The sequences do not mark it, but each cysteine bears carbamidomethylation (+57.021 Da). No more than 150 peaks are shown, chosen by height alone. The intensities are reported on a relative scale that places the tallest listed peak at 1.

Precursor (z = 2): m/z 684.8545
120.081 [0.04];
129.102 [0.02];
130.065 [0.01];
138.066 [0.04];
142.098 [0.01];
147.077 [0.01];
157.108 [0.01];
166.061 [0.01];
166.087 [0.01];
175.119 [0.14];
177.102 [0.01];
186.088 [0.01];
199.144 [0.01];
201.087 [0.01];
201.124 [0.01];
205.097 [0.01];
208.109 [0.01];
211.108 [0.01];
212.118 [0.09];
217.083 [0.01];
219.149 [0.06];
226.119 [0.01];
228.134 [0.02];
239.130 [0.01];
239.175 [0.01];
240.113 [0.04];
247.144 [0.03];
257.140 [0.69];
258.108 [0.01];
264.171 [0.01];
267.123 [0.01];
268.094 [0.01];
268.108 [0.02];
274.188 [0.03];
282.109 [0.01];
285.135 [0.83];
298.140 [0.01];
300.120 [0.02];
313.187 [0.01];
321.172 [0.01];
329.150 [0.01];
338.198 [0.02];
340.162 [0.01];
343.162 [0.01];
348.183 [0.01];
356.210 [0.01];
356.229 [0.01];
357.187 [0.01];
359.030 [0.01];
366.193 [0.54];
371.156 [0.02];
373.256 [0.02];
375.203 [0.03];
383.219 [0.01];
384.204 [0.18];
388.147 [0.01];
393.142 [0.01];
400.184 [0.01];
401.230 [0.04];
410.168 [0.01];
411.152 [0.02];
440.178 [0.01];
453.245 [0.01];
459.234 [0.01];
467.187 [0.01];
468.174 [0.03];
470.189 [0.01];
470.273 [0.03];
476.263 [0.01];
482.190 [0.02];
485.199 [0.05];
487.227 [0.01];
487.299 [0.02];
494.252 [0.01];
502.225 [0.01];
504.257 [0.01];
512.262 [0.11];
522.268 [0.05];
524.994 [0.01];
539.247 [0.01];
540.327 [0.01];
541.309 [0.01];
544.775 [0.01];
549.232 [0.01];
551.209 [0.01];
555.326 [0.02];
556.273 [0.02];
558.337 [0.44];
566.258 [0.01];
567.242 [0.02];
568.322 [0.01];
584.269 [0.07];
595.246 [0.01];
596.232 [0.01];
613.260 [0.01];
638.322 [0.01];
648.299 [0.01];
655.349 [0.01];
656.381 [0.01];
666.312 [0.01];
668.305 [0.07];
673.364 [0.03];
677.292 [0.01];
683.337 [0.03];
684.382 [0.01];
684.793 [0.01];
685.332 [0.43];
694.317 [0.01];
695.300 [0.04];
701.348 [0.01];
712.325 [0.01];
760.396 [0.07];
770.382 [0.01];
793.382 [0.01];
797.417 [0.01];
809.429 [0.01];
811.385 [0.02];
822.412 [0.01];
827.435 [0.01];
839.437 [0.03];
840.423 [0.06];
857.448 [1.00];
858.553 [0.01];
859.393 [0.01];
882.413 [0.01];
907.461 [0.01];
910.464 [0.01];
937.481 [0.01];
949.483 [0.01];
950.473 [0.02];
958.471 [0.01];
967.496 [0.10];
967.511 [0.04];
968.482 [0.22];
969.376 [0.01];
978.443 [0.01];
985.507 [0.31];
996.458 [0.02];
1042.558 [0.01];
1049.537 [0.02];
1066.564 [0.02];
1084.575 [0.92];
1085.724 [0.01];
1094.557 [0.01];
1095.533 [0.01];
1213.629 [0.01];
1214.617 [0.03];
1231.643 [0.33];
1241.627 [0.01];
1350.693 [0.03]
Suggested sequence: HFVQPSDANVVR, 99%
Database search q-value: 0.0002; From protein: Translocon-associated protein subunit alpha (trap-1, Q95XT5); Position in protein: 54-65; Protein's organism: Caenorhabditis elegans; Stretches of unproven order: none
Explained peaks:
- 120.081: imm. F
- 157.108: y1-H2O
- 175.119: y1
- 186.088: int. AN
- 199.144: int. VV
- 219.149: int. FV-CO
- 226.119: int. QP
- 228.134: int. VQ
- 247.144: int. FV
- 257.140: a2
- 267.123: b2-H2O
- 274.188: y2
- 282.109: int. PSD-H2O
- 285.135: b2
- 300.120: int. PSD
- 313.187: int. NVV
- 340.162: b6-NH3^2
- 356.210: a3
- 356.229: y3-NH3
- 366.193: b3-H2O
- 371.156: int. PSDA
- 373.256: y3
- 375.203: int. FVQ
- 384.204: b3
- 388.147: int. SDAN
- 400.184: int. DANV
- 470.273: y4-NH3
- 485.199: int. PSDAN
- 487.299: y4
- 494.252: b4-H2O
- 512.262: b4
- 541.309: y5-NH3
- 558.337: y5
- 584.269: int. PSDANV
- 655.349: y6-H2O
- 673.364: y6
- 760.396: y7
- 839.437: y8-H2O
- 840.423: y8-NH3
- 857.448: y8
- 882.413: b8
- 967.496: y9-H2O
- 968.482: y9-NH3
- 978.443: b9-H2O
- 985.507: y9
- 996.458: b9
- 1066.564: y10-H2O
- 1084.575: y10
- 1213.629: y11-H2O
- 1214.617: y11-NH3
- 1231.643: y11

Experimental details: Taxon: Caenorhabditis elegans. Recorded for this sample: strain: syp-4::ha(ie29); gfp::cosa-1(meIs8); genotype: HA-tagged SYP-4, GFP-tagged COSA-1; material: meiotic nuclei from germline; time: young adult (48 hours after L1); medium: peptone-enriched nematode growth medium with E. coli OP50; treatment: bait: anti-HA antibody (SYP-4::HA); extract: anti-HA immunoprecipitation, in-gel digestion. Protein digestion was performed with chymotrypsin.